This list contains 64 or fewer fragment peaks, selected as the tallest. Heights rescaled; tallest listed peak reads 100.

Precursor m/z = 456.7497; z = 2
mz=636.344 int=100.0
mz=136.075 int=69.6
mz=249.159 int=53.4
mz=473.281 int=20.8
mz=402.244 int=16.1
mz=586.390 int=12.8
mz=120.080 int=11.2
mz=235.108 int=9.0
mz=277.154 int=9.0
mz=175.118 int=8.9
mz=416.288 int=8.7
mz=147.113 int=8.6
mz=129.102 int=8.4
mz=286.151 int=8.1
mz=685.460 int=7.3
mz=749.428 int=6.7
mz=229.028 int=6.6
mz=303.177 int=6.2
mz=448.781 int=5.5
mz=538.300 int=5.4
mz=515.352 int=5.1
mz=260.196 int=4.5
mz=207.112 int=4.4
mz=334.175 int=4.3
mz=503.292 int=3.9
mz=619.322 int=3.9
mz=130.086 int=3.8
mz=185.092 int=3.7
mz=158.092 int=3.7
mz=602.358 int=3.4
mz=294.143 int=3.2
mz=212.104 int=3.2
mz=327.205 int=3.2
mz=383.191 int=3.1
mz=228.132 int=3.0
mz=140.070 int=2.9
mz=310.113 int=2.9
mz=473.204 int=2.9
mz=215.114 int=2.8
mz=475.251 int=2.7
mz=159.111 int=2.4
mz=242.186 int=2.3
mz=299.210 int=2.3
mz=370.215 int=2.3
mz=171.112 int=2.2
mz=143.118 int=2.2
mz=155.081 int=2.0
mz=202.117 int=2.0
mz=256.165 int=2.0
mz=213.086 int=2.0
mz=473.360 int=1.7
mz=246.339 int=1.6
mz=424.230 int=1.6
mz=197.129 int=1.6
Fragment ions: 136.075 Y immonium, 143.118 internal AV-CO, 158.092 y1-NH3, 171.112 internal AV, 175.118 y1, 207.112 internal YA-CO, 215.114 y2-NH3, 228.132 internal VAG, 235.108 internal YA, 249.159 a2, 277.154 b2, 286.151 y3-NH3, 303.177 y3, 334.175 internal YAV, 402.244 y4, 473.281 y5, 619.322 y6-NH3, 636.344 y6, 749.428 y7
First choice: YIYAVAGR [very high, 99%]
Modifications: none
Bond coverage: 6 of 7
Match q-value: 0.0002
Taxon: Homo sapiens
Order not shown by the fragments: A6-G7

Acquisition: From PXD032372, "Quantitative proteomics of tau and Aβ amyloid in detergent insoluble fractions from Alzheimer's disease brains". Species of origin: Homo sapiens. Experimental condition: material: frontal cortex; clinical group: Alzheimer's disease. The protein sample was treated with trypsin for digestion. Peptides were fragmented with HCD and the spectra were recorded on Orbitrap Eclipse.